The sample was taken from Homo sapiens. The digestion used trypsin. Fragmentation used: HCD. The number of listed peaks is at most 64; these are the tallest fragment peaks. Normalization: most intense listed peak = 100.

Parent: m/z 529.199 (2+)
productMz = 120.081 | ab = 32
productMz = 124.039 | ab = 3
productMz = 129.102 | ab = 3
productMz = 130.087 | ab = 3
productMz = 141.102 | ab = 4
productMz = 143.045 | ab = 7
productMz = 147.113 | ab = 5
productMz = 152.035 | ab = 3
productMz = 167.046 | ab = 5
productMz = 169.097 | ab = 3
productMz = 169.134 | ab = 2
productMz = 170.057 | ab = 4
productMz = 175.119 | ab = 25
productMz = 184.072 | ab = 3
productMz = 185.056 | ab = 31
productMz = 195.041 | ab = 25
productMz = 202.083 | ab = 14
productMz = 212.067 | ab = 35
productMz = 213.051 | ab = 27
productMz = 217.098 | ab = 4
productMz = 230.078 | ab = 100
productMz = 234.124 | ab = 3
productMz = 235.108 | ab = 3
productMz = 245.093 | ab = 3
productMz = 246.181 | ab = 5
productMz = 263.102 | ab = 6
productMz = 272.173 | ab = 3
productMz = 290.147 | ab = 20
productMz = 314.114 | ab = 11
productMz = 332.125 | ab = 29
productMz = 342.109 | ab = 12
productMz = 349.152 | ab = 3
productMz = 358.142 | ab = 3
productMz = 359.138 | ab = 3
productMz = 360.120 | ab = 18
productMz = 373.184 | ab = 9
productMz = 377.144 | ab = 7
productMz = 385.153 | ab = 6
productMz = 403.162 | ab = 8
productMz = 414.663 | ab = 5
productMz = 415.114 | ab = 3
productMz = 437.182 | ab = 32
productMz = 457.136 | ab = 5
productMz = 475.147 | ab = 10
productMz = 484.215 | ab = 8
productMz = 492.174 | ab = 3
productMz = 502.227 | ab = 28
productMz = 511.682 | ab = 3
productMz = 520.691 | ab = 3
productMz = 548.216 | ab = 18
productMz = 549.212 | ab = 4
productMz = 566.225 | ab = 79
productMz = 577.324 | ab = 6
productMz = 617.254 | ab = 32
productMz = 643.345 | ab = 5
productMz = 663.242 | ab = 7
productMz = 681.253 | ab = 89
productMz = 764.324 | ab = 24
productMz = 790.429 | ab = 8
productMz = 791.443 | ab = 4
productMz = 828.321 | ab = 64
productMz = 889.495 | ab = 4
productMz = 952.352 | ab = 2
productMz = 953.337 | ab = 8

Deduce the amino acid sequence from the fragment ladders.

The precursor, m/z 529.199 with charge state 2+, has neutral mass 1056.383 Da.

y fragments, read from the C-terminus, starting with one water and one proton (19.018):
y1 175.119: +156.101 = R
y2 290.147: +115.028 = D
y3 437.182: +147.035 = M(+15.99)
y4 566.225: +129.043 = E
y5 681.253: +115.028 = D
y6 828.321: +147.068 = F
Last y -> MH+ (whole peptide): 229.07 = a gap, perhaps D + N

b-ion series, N-terminus onward, starting at 1.007 (a proton):
b2 230.078: +229.071 = a gap, perhaps D + N
b3 377.144: +147.066 = F
b4 492.174: +115.030 = D

Combined: {229.071}FDEM[+15.9949]DR. These steps give only the mass of each gap.

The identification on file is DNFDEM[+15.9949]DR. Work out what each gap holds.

229.071 = DN (calculated 229.070)
Total: 1056.382 Da calculated, 1056.383 Da from the precursor.

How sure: firm
Peak identities: b2 230.078, y5 681.253, y4 566.225, y6 828.321, b2-H2O 212.067, y5-CH4SO 617.254, F immonium 120.081, y3 437.182, y5-H2O^2+ 332.125, y4-CH4SO 502.227, b2-NH3 213.051, y1 175.119, y6-CH4SO 764.324, y2 290.147, b3-NH3 360.120, y4-H2O 548.216, a2 202.083, b4-NH3 475.147, y3-CH4SO 373.184, y5-H2O 663.242, b3 377.144, internal FD 263.102, y6^2+ 414.663, precursor-NH3^2+ 520.691, internal FD-CO 235.108, a3 349.152, b4 492.174, b3-H2O 359.138